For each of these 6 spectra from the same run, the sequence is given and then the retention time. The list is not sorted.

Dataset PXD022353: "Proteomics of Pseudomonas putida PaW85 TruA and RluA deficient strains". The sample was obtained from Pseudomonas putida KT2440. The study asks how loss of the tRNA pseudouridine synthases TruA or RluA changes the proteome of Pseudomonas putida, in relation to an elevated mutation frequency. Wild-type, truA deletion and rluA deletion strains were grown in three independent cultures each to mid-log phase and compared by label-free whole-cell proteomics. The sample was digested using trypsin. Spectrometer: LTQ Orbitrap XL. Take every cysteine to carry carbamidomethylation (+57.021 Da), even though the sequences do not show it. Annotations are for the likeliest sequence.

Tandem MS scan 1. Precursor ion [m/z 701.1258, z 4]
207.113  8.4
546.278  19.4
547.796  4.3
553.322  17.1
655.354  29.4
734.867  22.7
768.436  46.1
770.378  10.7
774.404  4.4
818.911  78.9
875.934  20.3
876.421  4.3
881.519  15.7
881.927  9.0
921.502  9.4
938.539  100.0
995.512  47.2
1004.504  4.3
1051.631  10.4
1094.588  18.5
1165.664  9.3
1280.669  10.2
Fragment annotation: 553.322 is y_5, 995.512 is y_9, 1094.588 is y_10 +V, 547.796 is y_10++, 1280.669 is y_11 +W, 734.867 is y_13++ +GM, 770.378 is y_14++ +A, 818.911 is y_15++ +P, 546.278 is y_15+++, 875.934 is y_16++ +N, 655.354 is b_5, 768.436 is b_6 +L, 881.519 is b_7 +L, 938.539 is b_8 +G, 1051.631 is b_9 +I, 1165.664 is b_10 +N, 921.502 is b_8-NH3
Interpretation: QRIEQLLGINPAGMWVGTFHGLAHR
Confidence: 98%
Elution time: 211.4 minutes

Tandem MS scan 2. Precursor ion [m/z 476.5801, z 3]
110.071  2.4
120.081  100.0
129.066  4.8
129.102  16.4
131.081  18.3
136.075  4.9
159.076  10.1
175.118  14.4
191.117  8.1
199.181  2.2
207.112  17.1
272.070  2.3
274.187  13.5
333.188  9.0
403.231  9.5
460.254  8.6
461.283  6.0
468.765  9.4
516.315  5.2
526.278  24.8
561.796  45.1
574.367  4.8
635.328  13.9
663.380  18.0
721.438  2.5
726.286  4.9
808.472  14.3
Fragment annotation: 175.118 is y_1 +R, 333.188 is y_3 +GT, 461.283 is y_4 +K, 574.367 is y_5 +L, 721.438 is y_6 +F, 808.472 is y_7 +S, 468.765 is y_8++ +Q, 526.278 is y_9++ +D, 561.796 is y_10++ +A, 635.328 is y_11++ +F, 159.076 is b_2 +AS, 460.254 is y_8-NH3++, 131.081 is a_2, 120.081 is imm. F
Interpretation: ASFADQSFLKGTR
Confidence: 99%
Elution time: 113.6 minutes

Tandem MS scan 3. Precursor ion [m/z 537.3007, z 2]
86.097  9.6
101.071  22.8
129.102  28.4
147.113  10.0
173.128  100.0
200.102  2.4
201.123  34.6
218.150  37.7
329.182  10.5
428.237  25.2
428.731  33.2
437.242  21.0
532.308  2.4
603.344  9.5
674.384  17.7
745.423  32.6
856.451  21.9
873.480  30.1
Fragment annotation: 147.113 is y_1 +K, 218.150 is y_2 +A, 532.308 is y_5 +AKD, 603.344 is y_6 +A, 674.384 is y_7 +A, 745.423 is y_8 +A, 873.480 is y_9 +Q, 437.242 is y_9++, 201.123 is b_2 +TV, 329.182 is b_3 +Q, 856.451 is b_9, 428.731 is b_9++, 129.102 is y_1-H2O, 428.237 is y_9-H2O++, 173.128 is a_2, 200.102 is internal QA, 101.071 is imm. Q
Interpretation: TVQAAAAKDAK
Confidence: 99%
Elution time: 28.3 minutes

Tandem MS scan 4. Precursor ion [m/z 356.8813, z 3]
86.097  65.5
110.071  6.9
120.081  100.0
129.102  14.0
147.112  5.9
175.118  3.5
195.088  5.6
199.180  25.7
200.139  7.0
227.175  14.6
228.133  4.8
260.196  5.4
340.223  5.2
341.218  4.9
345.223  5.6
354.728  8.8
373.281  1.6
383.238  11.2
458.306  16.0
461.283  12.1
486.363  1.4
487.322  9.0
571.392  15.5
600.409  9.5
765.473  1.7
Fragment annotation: 175.118 is y_1 +R, 345.223 is y_3 +AV, 458.306 is y_4 +L, 571.392 is y_5 +L, 354.728 is y_6++ +H, 765.473 is y_7 +G, 383.238 is y_7++, 461.283 is y_9++ +GV, 195.088 is internal GH, 199.180 is internal LL-CO, 227.175 is internal LL, 86.097 is imm. L/I, 110.071 is imm. H, 120.081 is imm. F
Interpretation: FGVGHLLAVR
Confidence: 99%
Another precursor seems to contribute: AVGLLLK/2 at m/z 357.25, with 147.112 is y_1, 228.133 is b_3, 260.196 is y_2, 341.218 is b_4, 373.281 is y_3, 486.363 is y_4
Elution time: 130.4 minutes

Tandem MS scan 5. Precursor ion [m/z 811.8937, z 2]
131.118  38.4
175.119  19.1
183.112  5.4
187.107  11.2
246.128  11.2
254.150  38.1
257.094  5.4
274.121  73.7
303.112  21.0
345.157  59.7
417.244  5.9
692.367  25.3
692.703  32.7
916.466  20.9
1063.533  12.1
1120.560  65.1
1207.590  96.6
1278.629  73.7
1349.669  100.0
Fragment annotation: 175.119 is y_1 +R, 417.244 is y_3 +LE, 916.466 is y_7, 1063.533 is y_8 +F, 1120.560 is y_9 +G, 1207.590 is y_10 +S, 1278.629 is y_11 +A, 1349.669 is y_12 +A, 274.121 is b_2 +LC, 345.157 is b_3 +A, 246.128 is a_2, 303.112 is internal CAA
Interpretation: LCAASGFEQLELER
Confidence: 99%
Elution time: 159.6 minutes

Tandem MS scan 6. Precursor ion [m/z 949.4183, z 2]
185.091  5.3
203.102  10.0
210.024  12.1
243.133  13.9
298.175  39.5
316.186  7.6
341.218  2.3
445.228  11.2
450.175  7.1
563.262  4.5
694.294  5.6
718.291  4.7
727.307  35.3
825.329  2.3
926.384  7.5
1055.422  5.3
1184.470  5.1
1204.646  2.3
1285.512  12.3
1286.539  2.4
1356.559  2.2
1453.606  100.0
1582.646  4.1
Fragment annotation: 450.175 is y_3 +CDR, 563.262 is y_4 +L, 694.294 is y_5 +M, 926.384 is y_7 +TM, 1055.422 is y_8 +E, 1184.470 is y_9 +E, 1285.512 is y_10 +T, 1356.559 is y_11 +A, 1453.606 is y_12 +P, 727.307 is y_12++, 1582.646 is y_13 +E, 203.102 is b_2 +TT, 316.186 is b_3 +L, 445.228 is b_4 +E, 185.091 is b_2-H2O, 298.175 is b_3-H2O, 243.133 is internal LE
Interpretation: TTLEPATEETMMLCDR
Confidence: 99%
Elution time: 146.8 minutes